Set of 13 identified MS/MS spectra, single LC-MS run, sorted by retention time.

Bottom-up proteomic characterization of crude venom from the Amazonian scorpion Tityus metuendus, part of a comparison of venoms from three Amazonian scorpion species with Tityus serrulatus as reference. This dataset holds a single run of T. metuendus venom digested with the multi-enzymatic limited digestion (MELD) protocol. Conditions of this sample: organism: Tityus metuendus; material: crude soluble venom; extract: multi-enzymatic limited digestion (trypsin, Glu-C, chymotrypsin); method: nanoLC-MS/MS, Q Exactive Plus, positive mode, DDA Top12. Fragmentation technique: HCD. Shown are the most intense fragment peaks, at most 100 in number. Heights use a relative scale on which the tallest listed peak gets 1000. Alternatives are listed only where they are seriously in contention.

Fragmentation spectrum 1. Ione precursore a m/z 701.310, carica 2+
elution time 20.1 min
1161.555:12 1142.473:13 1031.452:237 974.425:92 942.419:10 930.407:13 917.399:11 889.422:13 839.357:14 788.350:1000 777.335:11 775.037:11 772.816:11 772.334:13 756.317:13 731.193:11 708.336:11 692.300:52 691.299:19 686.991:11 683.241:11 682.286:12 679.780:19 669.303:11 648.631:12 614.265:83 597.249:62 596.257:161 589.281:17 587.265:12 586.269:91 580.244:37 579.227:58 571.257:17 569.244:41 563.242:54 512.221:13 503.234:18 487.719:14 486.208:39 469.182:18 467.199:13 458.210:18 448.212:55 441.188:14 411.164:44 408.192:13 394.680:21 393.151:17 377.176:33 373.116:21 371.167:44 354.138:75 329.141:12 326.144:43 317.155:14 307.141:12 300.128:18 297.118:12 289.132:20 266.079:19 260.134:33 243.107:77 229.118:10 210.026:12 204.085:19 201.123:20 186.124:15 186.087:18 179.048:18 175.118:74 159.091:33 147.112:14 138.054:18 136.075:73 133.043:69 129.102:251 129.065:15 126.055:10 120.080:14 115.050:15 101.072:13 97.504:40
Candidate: GAGGQGWPQDASDR (confidence 0.99)
Molecular formula: C57H84N20O22
Intensity explained: 63%
Fragment assignments: 101.07 = a2 | 115.05 = internal GG | 129.07 = b2 | 159.09 = W immonium | 175.12 = y1 | 186.09 = b3 | 243.11 = b4 | 300.13 = internal GGQG | 354.14 = b5-NH3 | 371.17 = b5 | 377.18 = y3 | 394.68 = y7^2 | 411.16 = b6-NH3 | 448.21 = y4 | 487.72 = y8^2 | 563.24 = y5 | 571.26 = y10-H2O^2 | 586.27 = a7 | 596.26 = b7-H2O | 614.27 = b7 | 691.30 = y6 | 692.30 = precursor-H2O^2 | 788.35 = y7 | 974.43 = y8 | 1031.45 = y9 | 1142.47 = y10-NH3

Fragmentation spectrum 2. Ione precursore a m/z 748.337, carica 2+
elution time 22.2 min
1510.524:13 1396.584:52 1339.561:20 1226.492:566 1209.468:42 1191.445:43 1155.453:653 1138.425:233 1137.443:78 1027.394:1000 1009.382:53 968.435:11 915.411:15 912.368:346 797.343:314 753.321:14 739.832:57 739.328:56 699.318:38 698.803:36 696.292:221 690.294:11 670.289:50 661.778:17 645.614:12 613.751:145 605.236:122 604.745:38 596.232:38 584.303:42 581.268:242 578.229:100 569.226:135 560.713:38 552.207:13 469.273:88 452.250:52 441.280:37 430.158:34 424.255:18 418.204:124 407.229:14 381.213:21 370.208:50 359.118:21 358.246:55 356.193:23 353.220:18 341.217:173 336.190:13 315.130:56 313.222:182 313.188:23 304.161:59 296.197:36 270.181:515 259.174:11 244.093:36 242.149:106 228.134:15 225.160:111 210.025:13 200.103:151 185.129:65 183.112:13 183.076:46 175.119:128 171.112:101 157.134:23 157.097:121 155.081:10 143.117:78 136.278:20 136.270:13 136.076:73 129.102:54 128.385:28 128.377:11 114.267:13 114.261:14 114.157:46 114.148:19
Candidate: VGLAQDDTDYNER (confidence 0.99)
Molecular formula: C61H94N18O26
Intensity explained: 90%
Fragment assignments: 129.10 = a2 | 136.08 = Y immonium | 143.12 = internal GL-CO | 157.10 = b2 | 157.13 = internal LA-CO | 171.11 = internal GL | 175.12 = y1 | 185.13 = internal LA | 200.10 = internal AQ | 242.15 = internal GLA | 244.09 = internal QD | 270.18 = b3 | 304.16 = y2 | 313.19 = internal LAQ | 313.22 = a4 | 315.13 = internal AQD | 341.22 = b4 | 359.12 = internal QDD | 370.21 = internal GLAQ | 418.20 = y3 | 430.16 = internal AQDD | 441.28 = a5 | 452.25 = b5-NH3 | 469.27 = b5 | 569.23 = y9-H2O^2 | 578.23 = y9^2 | 581.27 = y4 | 584.30 = b6 | 604.75 = y10-H2O^2 | 605.24 = y10-NH3^2 | 613.75 = y10^2 | 661.78 = y11-NH3^2 | 670.29 = y11^2 | 690.29 = y12-NH3^2 | 696.29 = y5 | 698.80 = y12^2 | 739.33 = precursor-H2O^2 | 739.83 = precursor-NH3^2 | 797.34 = y6 | 912.37 = y7 | 915.41 = b9 | 1009.38 = y8-H2O | 1027.39 = y8 | 1137.44 = y9-H2O | 1138.43 = y9-NH3 | 1155.45 = y9 | 1209.47 = y10-NH3 | 1226.49 = y10 | 1339.56 = y11 | 1396.58 = y12

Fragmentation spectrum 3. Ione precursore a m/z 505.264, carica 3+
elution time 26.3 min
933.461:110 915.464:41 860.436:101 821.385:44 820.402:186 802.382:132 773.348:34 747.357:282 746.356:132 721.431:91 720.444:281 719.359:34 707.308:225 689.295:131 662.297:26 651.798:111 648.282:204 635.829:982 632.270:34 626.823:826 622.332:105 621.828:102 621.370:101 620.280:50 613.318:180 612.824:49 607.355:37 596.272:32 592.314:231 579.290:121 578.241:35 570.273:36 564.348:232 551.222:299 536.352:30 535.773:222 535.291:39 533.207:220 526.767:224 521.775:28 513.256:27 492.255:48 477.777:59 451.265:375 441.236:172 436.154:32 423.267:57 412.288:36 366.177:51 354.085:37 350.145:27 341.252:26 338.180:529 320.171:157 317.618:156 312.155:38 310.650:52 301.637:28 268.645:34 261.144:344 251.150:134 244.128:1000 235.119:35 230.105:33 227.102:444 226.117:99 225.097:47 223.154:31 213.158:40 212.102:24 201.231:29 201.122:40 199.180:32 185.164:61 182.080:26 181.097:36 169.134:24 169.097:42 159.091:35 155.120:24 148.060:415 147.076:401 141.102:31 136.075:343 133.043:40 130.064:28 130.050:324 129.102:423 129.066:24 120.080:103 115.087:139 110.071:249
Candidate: ISHLLGVPHDGGSPQ (confidence 0.99)
Molecular formula: C66H104N20O21
Intensity explained: 53%
Fragment assignments: 110.07 = H immonium | 129.07 = y1-H2O | 130.05 = y1-NH3 | 147.08 = y1 | 201.12 = b2 | 223.15 = internal HL-CO | 225.10 = internal SH | 226.12 = y2-H2O | 227.10 = y2-NH3 | 235.12 = internal PH | 244.13 = y2 | 251.15 = internal HL | 320.17 = b3-H2O | 338.18 = b3 | 350.15 = internal PHD | 423.27 = a4 | 451.27 = b4 | 477.78 = b9^2 | 535.29 = b10^2 | 536.35 = a5 | 551.22 = internal PHDGGS | 564.35 = b5 | 592.31 = b12^2 | 621.37 = b6 | 626.82 = b13-H2O^2 | 635.83 = b13^2 | 720.44 = b7

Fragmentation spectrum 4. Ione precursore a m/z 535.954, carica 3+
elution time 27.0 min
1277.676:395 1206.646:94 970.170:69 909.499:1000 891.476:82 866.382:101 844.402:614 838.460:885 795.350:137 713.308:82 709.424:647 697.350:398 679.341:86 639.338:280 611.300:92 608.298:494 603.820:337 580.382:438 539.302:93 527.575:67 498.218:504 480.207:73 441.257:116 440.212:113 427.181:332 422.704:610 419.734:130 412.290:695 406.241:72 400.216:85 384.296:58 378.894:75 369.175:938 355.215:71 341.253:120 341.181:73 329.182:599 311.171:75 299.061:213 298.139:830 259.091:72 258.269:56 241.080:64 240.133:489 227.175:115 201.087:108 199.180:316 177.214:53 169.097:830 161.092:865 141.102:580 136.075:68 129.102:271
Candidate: KVLAPAEEAPAEAPAAA (confidence 0.99)
Molecular formula: C71H116N18O24
Intensity explained: 76%
Fragment assignments: 141.10 = internal AP-CO | 161.09 = y2 | 169.10 = internal AP | 201.09 = internal AE | 240.13 = internal APA | 241.08 = internal EE-H2O | 259.09 = internal EE | 298.14 = internal PAE | 311.17 = y4-H2O | 329.18 = y4 | 341.25 = b3 | 355.22 = b7^2 | 369.18 = internal APAE | 384.30 = a4 | 400.22 = y5 | 412.29 = b4 | 419.73 = b8^2 | 427.18 = internal PAEE | 498.22 = internal PAEEA | 539.30 = b11^2 | 580.38 = b6 | 603.82 = b12^2 | 639.34 = b13^2 | 679.34 = y8-H2O | 697.35 = y8 | 709.42 = b7 | 838.46 = b8 | 891.48 = b9-H2O | 909.50 = b9 | 1206.65 = b12 | 1277.68 = b13

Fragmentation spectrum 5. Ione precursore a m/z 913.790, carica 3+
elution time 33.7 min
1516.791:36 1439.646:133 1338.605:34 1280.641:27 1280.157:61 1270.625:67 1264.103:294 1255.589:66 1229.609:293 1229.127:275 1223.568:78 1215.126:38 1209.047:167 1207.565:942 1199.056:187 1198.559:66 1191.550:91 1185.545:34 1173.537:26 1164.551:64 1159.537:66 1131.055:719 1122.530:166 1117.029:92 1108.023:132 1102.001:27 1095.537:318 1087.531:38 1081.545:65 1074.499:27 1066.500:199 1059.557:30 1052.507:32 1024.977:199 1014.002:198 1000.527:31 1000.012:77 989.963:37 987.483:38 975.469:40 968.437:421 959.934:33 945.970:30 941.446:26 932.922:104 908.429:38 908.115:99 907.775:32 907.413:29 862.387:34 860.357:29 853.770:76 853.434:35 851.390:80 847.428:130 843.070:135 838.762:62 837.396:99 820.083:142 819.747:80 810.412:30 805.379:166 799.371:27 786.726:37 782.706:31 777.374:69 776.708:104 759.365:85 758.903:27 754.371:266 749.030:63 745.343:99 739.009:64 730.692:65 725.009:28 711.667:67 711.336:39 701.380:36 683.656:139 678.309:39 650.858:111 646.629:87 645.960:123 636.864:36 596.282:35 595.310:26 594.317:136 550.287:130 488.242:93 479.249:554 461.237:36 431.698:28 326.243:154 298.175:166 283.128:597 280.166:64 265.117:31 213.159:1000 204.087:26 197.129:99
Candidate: VILPNNDRHQITDTTNGHYAPVTY (confidence 0.99)
Molecular formula: C120H183N35O39
Intensity explained: 59%
Fragment assignments: 197.13 = internal PV | 213.16 = b2 | 265.12 = y2-H2O | 280.17 = internal PVT-H2O | 283.13 = y2 | 298.18 = internal PVT | 326.24 = b3 | 461.24 = y4-H2O | 479.25 = y4 | 550.29 = y5 | 594.32 = b10^2 | 650.86 = b11^2 | 701.38 = b12^2 | 758.90 = b13^2 | 805.38 = y21^3 | 843.07 = y22^3 | 907.41 = y8 | 907.78 = precursor-H2O^3 | 908.12 = precursor-NH3^3 | 987.48 = y17^2 | 1014.00 = b18^2 | 1059.56 = b9 | 1095.54 = b19^2 | 1102.00 = y19^2 | 1122.53 = y10 | 1131.06 = b20^2 | 1198.56 = y21-H2O^2 | 1199.06 = y21-NH3^2 | 1207.57 = y21^2 | 1223.57 = y11 | 1229.13 = b22^2 | 1255.59 = y22-NH3^2 | 1264.10 = y22^2 | 1270.63 = b23-H2O^2 | 1338.61 = y12 | 1439.65 = y13 | 1516.79 = b13

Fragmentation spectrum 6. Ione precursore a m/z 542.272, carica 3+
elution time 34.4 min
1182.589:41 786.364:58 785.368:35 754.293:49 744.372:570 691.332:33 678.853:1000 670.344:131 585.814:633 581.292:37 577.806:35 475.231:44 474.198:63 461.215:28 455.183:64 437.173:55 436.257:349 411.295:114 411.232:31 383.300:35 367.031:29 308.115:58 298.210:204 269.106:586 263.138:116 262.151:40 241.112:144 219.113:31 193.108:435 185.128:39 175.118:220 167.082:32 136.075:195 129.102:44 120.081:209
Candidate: HMWPSDIQAIRDR (confidence 0.90)
Molecular formula: C70H109N23O20S
Intensity explained: 66%
Fragment assignments: 175.12 = y1 | 185.13 = internal AI | 241.11 = a2 | 269.11 = b2 | 436.26 = y7^2 | 437.17 = b3-H2O | 455.18 = b3 | 585.81 = y10^2 | 670.34 = y11-NH3^2 | 678.85 = y11^2 | 744.37 = y12^2 | 754.29 = b6

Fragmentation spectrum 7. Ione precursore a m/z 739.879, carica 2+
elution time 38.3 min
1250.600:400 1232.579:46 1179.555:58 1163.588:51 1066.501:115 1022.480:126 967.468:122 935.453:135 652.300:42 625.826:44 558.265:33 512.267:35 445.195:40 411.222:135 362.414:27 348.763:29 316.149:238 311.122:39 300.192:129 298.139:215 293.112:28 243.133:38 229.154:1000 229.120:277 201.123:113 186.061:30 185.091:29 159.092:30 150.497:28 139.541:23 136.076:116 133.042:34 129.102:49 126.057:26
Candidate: LDSPVSNSEHIAPL (confidence 0.90)
Molecular formula: C64H103N17O23
Intensity explained: 74%
Fragment assignments: 185.09 = internal SP | 201.12 = a2 | 229.12 = b2 | 229.15 = y2 | 298.14 = b3-H2O | 300.19 = y3 | 316.15 = b3 | 512.27 = b5 | 625.83 = y12^2 | 967.47 = y9 | 1066.50 = b10 | 1163.59 = y11 | 1179.56 = b11 | 1232.58 = b12-H2O | 1250.60 = b12

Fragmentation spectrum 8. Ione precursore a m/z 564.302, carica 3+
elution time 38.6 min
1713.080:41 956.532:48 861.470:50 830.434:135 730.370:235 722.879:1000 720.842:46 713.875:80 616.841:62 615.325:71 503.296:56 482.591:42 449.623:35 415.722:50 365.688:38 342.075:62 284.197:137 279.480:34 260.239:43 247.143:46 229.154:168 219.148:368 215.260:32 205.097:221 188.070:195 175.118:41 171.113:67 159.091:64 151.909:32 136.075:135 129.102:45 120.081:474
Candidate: VFPDRFVPTETINR (confidence 0.90)
Molecular formula: C77H119N21O22
Intensity explained: 59%
Fragment assignments: 120.08 = F immonium | 175.12 = y1 | 219.15 = a2 | 247.14 = b2 | 415.72 = y7^2 | 503.30 = y4 | 615.33 = b5 | 616.84 = y10^2 | 713.88 = y12-H2O^2 | 722.88 = y12^2 | 830.43 = y7 | 861.47 = b7

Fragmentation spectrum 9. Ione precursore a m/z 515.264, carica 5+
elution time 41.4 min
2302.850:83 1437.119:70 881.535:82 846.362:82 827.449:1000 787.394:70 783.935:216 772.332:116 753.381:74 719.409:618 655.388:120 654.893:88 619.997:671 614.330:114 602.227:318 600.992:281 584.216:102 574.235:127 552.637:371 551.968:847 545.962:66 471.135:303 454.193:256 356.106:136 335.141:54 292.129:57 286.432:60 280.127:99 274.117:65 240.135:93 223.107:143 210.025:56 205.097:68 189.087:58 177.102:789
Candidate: EEDDLLGFSEEDLKAIKEHRAK (confidence 0.90)
Molecular formula: C111H178N30O40
Intensity explained: 76%
Fragment assignments: 177.10 = internal GF-CO | 205.10 = internal GF | 274.12 = internal GFS-H2O | 292.13 = internal GFS | 356.11 = b3-H2O | 471.14 = b4-H2O | 551.97 = y14^3 | 574.24 = a5 | 584.22 = b5-H2O | 600.99 = y15^3 | 602.23 = b5 | 620.00 = y16^3 | 654.89 = y11^2 | 719.41 = y12^2 | 772.33 = b7 | 783.94 = y13^2 | 827.45 = y14^2 | 881.54 = y7

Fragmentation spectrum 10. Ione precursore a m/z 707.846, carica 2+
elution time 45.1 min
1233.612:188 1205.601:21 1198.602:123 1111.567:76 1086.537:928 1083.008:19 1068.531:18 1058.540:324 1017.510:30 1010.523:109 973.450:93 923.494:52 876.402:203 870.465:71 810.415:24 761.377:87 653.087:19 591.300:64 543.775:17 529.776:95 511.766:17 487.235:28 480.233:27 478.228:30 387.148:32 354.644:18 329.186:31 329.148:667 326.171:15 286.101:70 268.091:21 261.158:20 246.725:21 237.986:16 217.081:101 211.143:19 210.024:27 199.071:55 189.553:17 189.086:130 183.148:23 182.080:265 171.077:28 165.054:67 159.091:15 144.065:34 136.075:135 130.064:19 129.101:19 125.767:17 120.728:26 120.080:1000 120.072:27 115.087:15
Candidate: DTSTSLRDPIFY (confidence 0.99)
Molecular formula: C63H95N15O22
Intensity explained: 87%
Fragment assignments: 120.08 = F immonium | 136.08 = Y immonium | 182.08 = y1 | 183.15 = internal PI-CO | 189.09 = a2 | 199.07 = b2-H2O | 211.14 = internal PI | 217.08 = b2 | 261.16 = internal IF | 286.10 = b3-H2O | 326.17 = internal DPI | 329.15 = y2 | 387.15 = b4-H2O | 478.23 = b9-H2O^2 | 487.24 = b9^2 | 543.78 = b10^2 | 591.30 = y10-NH3^2 | 761.38 = b7 | 810.42 = y6 | 876.40 = b8 | 923.49 = y7 | 973.45 = b9 | 1010.52 = y8 | 1058.54 = a10 | 1068.53 = b10-H2O | 1086.54 = b10 | 1111.57 = y9 | 1198.60 = y10 | 1233.61 = b11

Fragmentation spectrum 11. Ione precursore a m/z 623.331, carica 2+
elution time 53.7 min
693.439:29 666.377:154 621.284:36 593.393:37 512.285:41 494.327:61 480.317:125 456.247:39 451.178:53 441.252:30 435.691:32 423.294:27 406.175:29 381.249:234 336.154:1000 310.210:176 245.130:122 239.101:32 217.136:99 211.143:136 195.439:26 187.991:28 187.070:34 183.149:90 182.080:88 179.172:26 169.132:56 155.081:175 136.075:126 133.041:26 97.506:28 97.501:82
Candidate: IMPIVAVADPGY (confidence 0.99)
Molecular formula: C58H92N12O16S
Intensity explained: 78%
Fragment assignments: 136.08 = Y immonium | 155.08 = internal PG | 182.08 = y1 | 183.15 = internal PI-CO | 187.07 = internal AD | 211.14 = internal PI | 217.14 = a2 | 239.10 = y2 | 245.13 = b2 | 310.21 = internal PIV | 336.15 = y3 | 381.25 = internal PIVA | 441.25 = internal MPIV | 451.18 = y4 | 480.32 = internal PIVAV | 621.28 = y6

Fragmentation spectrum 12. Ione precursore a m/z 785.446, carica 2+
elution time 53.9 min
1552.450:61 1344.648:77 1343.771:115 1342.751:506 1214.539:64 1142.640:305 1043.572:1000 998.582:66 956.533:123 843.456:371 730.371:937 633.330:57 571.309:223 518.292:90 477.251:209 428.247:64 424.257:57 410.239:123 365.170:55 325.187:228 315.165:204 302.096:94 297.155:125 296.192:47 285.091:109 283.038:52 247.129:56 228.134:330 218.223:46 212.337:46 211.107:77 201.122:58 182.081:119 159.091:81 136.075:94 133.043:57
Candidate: VQSLVSLIPDETLR (confidence 0.99)
Molecular formula: C69H120N18O23
Intensity explained: 68%
Fragment assignments: 201.12 = internal SL | 211.11 = b2-NH3 | 228.13 = b2 | 297.16 = b3-H2O | 315.17 = b3 | 410.24 = b4-H2O | 428.25 = b4 | 518.29 = y4 | 730.37 = y6 | 843.46 = y7 | 956.53 = y8 | 1043.57 = y9 | 1142.64 = y10 | 1342.75 = y12

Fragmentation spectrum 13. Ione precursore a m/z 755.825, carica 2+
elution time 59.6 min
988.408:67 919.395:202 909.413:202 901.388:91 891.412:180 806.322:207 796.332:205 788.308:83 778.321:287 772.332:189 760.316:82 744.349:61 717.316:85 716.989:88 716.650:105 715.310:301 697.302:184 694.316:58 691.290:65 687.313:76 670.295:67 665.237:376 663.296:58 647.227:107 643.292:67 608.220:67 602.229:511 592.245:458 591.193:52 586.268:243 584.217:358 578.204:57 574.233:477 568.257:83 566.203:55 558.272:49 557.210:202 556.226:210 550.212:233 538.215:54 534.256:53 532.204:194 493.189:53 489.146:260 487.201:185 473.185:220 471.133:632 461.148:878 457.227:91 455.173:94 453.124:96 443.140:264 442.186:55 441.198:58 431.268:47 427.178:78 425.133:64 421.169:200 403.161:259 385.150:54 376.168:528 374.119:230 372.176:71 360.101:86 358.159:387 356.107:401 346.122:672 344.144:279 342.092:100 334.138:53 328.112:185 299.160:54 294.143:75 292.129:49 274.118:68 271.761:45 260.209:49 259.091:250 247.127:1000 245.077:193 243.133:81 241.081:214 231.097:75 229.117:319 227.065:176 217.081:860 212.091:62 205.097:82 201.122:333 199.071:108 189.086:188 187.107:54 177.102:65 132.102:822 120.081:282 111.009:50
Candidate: EEDDLLGFSEEDL (confidence 0.99)
Molecular formula: C64H95N13O29
Intensity explained: 72%
Fragment assignments: 120.08 = F immonium | 132.10 = y1 | 177.10 = internal GF-CO | 189.09 = internal SE-CO | 199.07 = internal SE-H2O | 205.10 = internal GF | 217.08 = internal SE | 227.07 = internal ED-H2O | 229.12 = y2-H2O | 231.10 = a2 | 241.08 = b2-H2O | 245.08 = internal ED | 247.13 = y2 | 259.09 = b2 | 274.12 = internal GFS-H2O | 292.13 = internal GFS | 342.09 = internal EDD-H2O | 344.14 = internal DDL | 346.12 = a3 | 356.11 = b3-H2O | 358.16 = y3-H2O | 360.10 = internal EDD | 374.12 = b3 | 376.17 = y3 | 421.17 = internal GFSE | 457.23 = internal DDLL | 461.15 = a4 | 471.13 = b4-H2O | 473.19 = internal EDDL | 487.20 = y4-H2O | 489.15 = b4 | 493.19 = internal FSEE | 574.23 = y5-H2O | 584.22 = b5-H2O | 592.25 = y5 | 602.23 = b5 | 687.31 = a6 | 697.30 = b6-H2O | 715.31 = b6 | 772.33 = b7 | 778.32 = y7-H2O | 796.33 = y7 | 891.41 = y8-H2O | 901.39 = b8-H2O | 909.41 = y8 | 919.40 = b8 | 988.41 = b9-H2O